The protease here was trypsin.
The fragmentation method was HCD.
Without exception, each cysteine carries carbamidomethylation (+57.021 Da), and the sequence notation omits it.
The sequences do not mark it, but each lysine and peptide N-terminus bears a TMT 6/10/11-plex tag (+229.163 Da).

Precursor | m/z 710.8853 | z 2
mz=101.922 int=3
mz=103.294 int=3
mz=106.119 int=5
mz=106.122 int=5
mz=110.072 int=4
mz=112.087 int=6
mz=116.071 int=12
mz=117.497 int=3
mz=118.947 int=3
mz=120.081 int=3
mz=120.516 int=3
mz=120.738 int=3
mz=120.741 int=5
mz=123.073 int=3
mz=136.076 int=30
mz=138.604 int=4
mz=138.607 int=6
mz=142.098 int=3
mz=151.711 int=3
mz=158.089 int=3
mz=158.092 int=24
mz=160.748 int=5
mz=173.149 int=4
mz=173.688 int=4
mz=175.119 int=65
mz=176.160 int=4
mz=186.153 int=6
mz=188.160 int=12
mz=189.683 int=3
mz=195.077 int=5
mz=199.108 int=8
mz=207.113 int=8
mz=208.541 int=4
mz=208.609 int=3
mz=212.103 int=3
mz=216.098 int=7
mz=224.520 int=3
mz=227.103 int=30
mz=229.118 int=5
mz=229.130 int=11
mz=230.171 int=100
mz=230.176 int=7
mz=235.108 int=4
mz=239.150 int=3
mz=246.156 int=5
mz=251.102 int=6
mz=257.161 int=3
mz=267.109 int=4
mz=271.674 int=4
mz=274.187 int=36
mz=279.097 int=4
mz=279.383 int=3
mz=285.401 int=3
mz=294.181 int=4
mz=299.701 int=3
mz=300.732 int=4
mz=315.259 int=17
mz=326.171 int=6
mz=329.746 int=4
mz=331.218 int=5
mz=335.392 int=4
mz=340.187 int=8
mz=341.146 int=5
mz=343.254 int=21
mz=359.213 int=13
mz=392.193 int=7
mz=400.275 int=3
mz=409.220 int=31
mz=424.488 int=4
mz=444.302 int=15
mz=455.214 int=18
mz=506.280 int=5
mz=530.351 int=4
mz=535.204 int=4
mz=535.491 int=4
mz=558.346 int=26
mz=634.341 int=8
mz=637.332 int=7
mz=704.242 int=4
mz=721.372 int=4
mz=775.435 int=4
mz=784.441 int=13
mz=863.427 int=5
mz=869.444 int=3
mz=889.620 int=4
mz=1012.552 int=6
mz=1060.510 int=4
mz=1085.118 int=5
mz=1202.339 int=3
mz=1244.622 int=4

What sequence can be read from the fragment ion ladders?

The precursor has m/z 710.8853 and charge 2+, which gives a neutral mass of 1419.756 Da.

Reading from the C-terminal end, the y series starts at water plus a proton (19.018):
y1 175.119: +156.101 = R
y2 246.156: +71.037 = A
y3 409.220: +163.064 = Y
y5 637.332: +228.112 = a gap consistent with D + L/I, or E + V, or M + P
y7 863.427: +226.095 = a gap consistent with E + P
From the last y ion to the whole peptide (MH+): 557.34 = an unassigned stretch

The b ions, taken from the N-terminus, build up from a proton (1.007):
b1 343.254: +342.247 = L/I with the terminal +229.16
b2 444.302: +101.048 = T
b3 558.346: +114.044 = N
b5 784.441: +226.095 = a gap consistent with E + P
b7 1012.552: +228.111 = a gap consistent with D + L/I, or E + V, or M + P
From: last b ion; to: whole peptide (MH+ - H2O); difference: 390.20 = an unassigned stretch

Reading, N- to C-terminus: LTN{226.095}{228.111}YAR (unresolved stretches are given as masses). L stands for leucine or isoleucine, which have the same mass.

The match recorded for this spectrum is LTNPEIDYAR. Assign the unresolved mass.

- PE: calculated 226.095, observed 226.095
- ID: calculated 228.111, observed 228.111
Its calculated mass is 1419.756 Da, and the precursor gives 1419.756.

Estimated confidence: 0.99
Identified fragments:
| m/z | ion |
|---|---|
| 112.087 | R-NH3 immonium |
| 136.076 | Y immonium |
| 158.092 | y(1)-NH3 |
| 175.119 | y(1) |
| 229.130 | y(2)-NH3 |
| 230.171 | whole tag |
| 246.156 | y(2) |
| 315.259 | a(1) |
| 340.187 | PEI internal |
| 341.146 | NPE internal |
| 343.254 | b(1) |
| 392.193 | y(3)-NH3 |
| 409.220 | y(3) |
| 444.302 | b(2) |
| 455.214 | PEID internal |
| 530.351 | a(3) |
| 558.346 | b(3) |
| 637.332 | y(5) |
| 784.441 | b(5) |
| 863.427 | y(7) |
| 1012.552 | b(7) |
| 1060.510 | y(9)-H2O |